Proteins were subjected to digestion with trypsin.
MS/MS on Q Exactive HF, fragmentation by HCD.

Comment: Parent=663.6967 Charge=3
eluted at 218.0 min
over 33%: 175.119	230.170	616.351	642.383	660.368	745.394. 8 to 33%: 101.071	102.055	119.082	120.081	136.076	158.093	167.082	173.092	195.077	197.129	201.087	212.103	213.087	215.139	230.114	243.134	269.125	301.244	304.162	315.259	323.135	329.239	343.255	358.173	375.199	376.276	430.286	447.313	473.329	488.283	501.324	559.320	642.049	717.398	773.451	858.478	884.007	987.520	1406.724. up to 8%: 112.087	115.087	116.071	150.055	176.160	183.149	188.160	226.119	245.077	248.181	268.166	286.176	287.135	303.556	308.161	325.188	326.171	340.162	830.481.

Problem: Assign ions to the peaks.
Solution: 101.071 imm. Q, 102.055 imm. E, 112.087 imm. R-NH3, 158.093 y1-NH3, 173.092 internal TA, 175.119 y1, 197.129 internal LT-H2O, 201.087 internal AE, 212.103 internal TQ-H2O, 215.139 internal LT, 230.114 internal TQ, 230.170 cleaved tag, 243.134 internal EL, 245.077 internal DE, 268.166 internal LTA-H2O, 286.176 internal LTA, 287.135 y2-NH3, 304.162 y2, 315.259 a1, 343.255 b1, 358.173 y3-NH3, 375.199 y3, 430.286 b2, 473.329 a3, 488.283 y4, 501.324 b3, 559.320 y5, 616.351 b4, 660.368 y6, 717.398 a5, 745.394 b5, 773.451 y7, 830.481 a6, 858.478 b6, 987.520 b7

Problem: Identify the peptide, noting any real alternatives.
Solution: [TMT6plex]-LSADELETQLTALAER
Confidence: 99%